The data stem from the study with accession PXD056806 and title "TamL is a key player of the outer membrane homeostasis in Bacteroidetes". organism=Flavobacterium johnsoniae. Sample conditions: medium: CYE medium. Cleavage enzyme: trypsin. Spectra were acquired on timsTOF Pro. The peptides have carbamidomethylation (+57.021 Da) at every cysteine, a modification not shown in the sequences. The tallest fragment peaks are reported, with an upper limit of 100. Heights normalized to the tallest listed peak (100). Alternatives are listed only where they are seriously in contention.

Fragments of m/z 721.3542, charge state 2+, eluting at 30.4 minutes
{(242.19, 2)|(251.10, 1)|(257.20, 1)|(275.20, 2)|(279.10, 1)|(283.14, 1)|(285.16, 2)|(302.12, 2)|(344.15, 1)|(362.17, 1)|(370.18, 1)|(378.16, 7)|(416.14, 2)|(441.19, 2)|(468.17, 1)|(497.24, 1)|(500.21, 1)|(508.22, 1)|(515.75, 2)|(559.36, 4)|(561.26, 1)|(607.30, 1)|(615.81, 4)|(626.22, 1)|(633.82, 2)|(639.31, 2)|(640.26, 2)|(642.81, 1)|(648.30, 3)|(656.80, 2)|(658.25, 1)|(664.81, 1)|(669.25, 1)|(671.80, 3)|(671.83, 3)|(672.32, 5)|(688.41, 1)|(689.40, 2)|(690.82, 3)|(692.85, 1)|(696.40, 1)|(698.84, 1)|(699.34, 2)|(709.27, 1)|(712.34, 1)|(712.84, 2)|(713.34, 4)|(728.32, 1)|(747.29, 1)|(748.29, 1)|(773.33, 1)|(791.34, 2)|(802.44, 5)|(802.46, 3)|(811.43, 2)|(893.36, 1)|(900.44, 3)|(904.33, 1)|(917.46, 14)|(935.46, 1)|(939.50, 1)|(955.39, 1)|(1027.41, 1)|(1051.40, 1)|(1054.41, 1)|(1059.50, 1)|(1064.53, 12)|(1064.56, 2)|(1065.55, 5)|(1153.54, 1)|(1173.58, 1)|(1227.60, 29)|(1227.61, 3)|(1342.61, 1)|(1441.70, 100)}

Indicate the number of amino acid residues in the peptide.
12 residues in total.

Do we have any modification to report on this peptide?
Negative.

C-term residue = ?
Lysine, symbol K.

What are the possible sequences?
VDYFDNEGNIKK, 99%

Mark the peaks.
257.20 is y2-H2O | 275.20 is y2 | 378.16 is b3 | 416.14 is DNEG internal | 559.36 is y5 | 639.31 is b11-H2O^2+ | 640.26 is b5 | 648.30 is b11^2+ | 671.83 is y11^2+ | 688.41 is y6 | 712.34 is prec-H2O^2+ | 712.84 is prec-NH3^2+ | 713.34 is prec-NH3^2+ isotope | 802.44 is y7 | 900.44 is y8-NH3 | 917.46 is y8 | 1054.41 is b9 | 1064.53 is y9 | 1227.60 is y10 | 1342.61 is y11 | 1441.70 is prec

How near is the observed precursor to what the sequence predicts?
The expected m/z is 721.3515, making the error +3.7 ppm.